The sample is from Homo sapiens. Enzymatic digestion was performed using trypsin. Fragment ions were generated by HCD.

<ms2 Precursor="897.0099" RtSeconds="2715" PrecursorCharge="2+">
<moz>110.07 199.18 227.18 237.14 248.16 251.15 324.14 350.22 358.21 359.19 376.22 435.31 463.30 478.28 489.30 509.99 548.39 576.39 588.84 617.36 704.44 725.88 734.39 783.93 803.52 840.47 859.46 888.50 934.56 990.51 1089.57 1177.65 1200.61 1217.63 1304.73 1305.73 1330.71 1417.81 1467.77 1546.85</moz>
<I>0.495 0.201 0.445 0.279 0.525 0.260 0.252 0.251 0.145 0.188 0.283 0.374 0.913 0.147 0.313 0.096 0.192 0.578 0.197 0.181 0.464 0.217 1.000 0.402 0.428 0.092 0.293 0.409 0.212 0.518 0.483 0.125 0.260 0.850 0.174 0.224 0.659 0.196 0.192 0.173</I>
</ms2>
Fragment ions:
248.16: y2 +TK
376.22: y3 +Q
489.30: y4 +L
617.36: y5 +Q
859.46: y7 +NQ
990.51: y8 +M
1089.57: y9 +V
1217.63: y10 +Q
1330.71: y11 +L
1467.77: y12 +H
734.39: y12++
783.93: y13++ +V
840.47: y14++ +L
227.18: b2 +LL
463.30: b4 +VH
576.39: b5 +L
704.44: b6 +Q
803.52: b7 +V
934.56: b8 +M
588.84: b10++ +NQ
1304.73: b11 +Q
1417.81: b12 +L
358.21: y3-H2O
359.19: y3-NH3
1200.61: y10-NH3
725.88: y12-NH3++
199.18: a2
435.31: a4
548.39: a5
888.50: prec-NH3++
237.14: VH internal
251.15: HL internal
350.22: LVH internal
478.28: VHLQ internal
110.07: immonium H
1305.73: b11 iso1
Peptide call: LLVHLQVMNQQLQTK
Reliability: 0.99
Precursor error: +1.3 ppm
Share of listed intensity explained: 95%
From protein: Engulfment and cell motility protein 3 (ELMO3, Q96BJ8)
Location: 216-230
Precursor neutral mass: 1792.005 Da
Order taken from the database: N9-Q10, T14-K15